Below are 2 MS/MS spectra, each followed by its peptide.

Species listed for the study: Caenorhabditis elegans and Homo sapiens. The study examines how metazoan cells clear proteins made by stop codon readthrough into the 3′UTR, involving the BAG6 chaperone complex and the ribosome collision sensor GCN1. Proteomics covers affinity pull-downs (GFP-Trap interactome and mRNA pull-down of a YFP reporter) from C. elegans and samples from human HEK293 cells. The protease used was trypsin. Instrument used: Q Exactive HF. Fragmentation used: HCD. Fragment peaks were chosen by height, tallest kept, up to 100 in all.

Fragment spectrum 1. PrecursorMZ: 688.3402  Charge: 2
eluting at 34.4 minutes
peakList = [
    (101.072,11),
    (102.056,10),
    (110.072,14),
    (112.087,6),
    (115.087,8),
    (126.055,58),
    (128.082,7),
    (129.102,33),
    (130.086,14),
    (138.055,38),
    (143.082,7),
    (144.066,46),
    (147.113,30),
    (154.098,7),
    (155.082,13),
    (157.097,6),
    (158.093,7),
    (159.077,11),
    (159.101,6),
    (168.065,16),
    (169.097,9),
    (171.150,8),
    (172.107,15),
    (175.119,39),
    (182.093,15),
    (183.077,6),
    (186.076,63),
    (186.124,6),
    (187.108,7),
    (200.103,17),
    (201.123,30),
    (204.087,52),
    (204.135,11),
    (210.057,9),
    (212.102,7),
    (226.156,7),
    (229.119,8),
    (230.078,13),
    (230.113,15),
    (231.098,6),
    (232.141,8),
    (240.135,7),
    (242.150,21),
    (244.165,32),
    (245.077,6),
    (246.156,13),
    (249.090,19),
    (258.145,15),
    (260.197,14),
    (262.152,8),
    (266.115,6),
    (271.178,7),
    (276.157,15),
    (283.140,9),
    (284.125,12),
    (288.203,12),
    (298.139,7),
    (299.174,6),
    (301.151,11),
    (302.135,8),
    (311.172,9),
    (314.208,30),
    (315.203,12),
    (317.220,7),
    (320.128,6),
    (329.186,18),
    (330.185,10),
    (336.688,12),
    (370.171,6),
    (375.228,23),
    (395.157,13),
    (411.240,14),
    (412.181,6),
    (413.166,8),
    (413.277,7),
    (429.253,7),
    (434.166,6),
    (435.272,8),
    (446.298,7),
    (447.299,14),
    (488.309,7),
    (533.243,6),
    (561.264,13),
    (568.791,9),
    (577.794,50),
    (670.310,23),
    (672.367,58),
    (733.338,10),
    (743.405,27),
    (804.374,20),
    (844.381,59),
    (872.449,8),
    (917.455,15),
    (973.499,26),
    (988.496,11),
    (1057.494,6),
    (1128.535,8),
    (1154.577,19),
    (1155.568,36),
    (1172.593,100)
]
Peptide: QATEAPAELSR with O-linked sugar of composition HexNAc1 (+203.079 Da); the site is not settled
Estimated confidence: 0.90
Identified fragments:
m/z 175.12: y1
m/z 262.15: y2
m/z 672.37: y6
m/z 336.69: y6²⁺
m/z 743.41: y7
m/z 872.45: y8
m/z 973.50: y9
m/z 200.10: b2
m/z 301.15: b3
m/z 158.09: y1-NH3
m/z 182.09: b2-H2O
m/z 183.08: b2-NH3
m/z 283.14: b3-H2O
m/z 284.13: b3-NH3
m/z 412.18: b4-H2O
m/z 413.17: b4-NH3
m/z 101.07: a1
m/z 172.11: a2
m/z 138.06: ox HexNAc fragment
m/z 144.07: ox HexNAc fragment
m/z 168.07: ox HexNAc-2H2O
m/z 186.08: ox HexNAc-H2O
m/z 204.09: ox HexNAc
m/z 1172.59: Y0
m/z 240.14: internal APA
m/z 298.14: internal EAP
m/z 302.14: internal ATE
m/z 102.06: imm(E)
m/z 112.09: imm(R-NH3)

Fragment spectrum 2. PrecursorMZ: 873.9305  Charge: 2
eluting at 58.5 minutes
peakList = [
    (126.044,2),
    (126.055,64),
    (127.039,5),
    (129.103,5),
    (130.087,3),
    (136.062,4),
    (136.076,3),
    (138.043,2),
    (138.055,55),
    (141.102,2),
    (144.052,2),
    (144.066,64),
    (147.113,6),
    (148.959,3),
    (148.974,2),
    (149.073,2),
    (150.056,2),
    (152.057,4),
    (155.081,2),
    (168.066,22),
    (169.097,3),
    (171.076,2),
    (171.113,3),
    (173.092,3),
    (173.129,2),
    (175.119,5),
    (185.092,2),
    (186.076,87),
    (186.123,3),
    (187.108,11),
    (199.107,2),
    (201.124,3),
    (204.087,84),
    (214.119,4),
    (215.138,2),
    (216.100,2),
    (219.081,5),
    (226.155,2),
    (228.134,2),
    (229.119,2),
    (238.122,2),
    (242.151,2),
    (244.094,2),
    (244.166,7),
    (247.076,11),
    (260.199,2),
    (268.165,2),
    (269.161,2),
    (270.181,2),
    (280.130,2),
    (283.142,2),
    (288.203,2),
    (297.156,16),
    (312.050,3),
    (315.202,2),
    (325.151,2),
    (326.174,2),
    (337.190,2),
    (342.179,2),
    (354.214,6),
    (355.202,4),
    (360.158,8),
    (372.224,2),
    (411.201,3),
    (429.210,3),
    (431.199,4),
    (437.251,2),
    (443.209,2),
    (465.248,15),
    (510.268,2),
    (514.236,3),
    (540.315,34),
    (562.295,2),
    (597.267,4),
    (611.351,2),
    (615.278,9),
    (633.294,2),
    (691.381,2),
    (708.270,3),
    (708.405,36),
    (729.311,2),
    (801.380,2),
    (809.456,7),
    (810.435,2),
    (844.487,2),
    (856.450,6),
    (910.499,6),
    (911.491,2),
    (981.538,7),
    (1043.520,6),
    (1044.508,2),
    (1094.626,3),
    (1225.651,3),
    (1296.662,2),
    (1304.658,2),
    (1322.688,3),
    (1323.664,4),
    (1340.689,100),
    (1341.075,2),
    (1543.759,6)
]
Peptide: DMIATTPAPAQPK plus O-linked sugar of composition HexNAc2 (+406.159 Da), site not determined
Estimated confidence: 0.90
Identified fragments:
m/z 147.11: y1
m/z 244.17: y2
m/z 372.22: y3
m/z 540.32: y5
m/z 611.35: y6
m/z 708.41: y7
m/z 809.46: y8
m/z 910.50: y9
m/z 981.54: y10
m/z 1094.63: y11
m/z 1225.65: y12
m/z 247.08: b2
m/z 360.16: b3
m/z 431.20: b4
m/z 633.29: b6
m/z 801.38: b8
m/z 129.10: y1-H2O
m/z 130.09: y1-NH3
m/z 226.16: y2-H2O
m/z 354.21: y3-H2O
m/z 355.20: y3-NH3
m/z 691.38: y7-NH3
m/z 514.24: b5-H2O
m/z 615.28: b6-H2O
m/z 219.08: a2
m/z 138.06: ox HexNAc fragment
m/z 144.07: ox HexNAc fragment
m/z 168.07: ox HexNAc-2H2O
m/z 186.08: ox HexNAc-H2O
m/z 204.09: ox HexNAc
m/z 1340.69: Y0
m/z 1543.76: Y1
m/z 141.10: internal PA-CO
m/z 155.08: internal AT-H2O
m/z 169.10: internal PA
m/z 171.11: internal TP-CO
m/z 173.09: internal AT
m/z 199.11: internal TP
m/z 297.16: internal PAQ
m/z 337.19: internal PAPA
m/z 465.25: internal PAPAQ